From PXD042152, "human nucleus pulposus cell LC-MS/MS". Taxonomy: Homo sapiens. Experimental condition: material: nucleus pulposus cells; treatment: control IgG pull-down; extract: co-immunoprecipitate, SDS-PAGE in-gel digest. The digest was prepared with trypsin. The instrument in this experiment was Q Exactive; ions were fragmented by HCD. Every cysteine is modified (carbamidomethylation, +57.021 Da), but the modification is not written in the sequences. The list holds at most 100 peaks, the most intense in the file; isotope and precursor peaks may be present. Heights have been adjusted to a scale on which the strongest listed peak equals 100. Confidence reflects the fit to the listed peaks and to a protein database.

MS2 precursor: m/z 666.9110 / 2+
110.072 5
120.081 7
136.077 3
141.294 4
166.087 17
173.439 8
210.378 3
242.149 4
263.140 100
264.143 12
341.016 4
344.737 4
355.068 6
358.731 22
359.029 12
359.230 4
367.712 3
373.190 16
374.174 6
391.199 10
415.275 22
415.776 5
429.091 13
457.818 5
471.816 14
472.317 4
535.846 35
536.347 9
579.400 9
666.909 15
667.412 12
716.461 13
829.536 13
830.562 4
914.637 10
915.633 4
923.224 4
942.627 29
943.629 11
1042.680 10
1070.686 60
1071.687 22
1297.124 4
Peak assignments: [(942.627, "y7"), (471.816, "y7 2+"), (1070.686, "y8 +Q"), (535.846, "y8 2+"), (263.140, "b2 +VY"), (391.199, "b3 +Q"), (373.190, "b3-H2O"), (374.174, "b3-NH3"), (666.909, "prec 2+"), (136.077, "Y immonium"), (264.143, "b2 isotope"), (472.317, "y7 2+ isotope"), (536.347, "y8 2+ isotope"), (667.412, "prec 2+ isotope"), (943.629, "y7 isotope"), (1071.687, "y8 isotope")]
Match: VYQVLWKRLK (outside chance, 35%); alternatively VYVQLWKRLK (outside chance, 25%)
The order of two neighbouring residues is in doubt.
Measured neutral mass: 1331.807 Da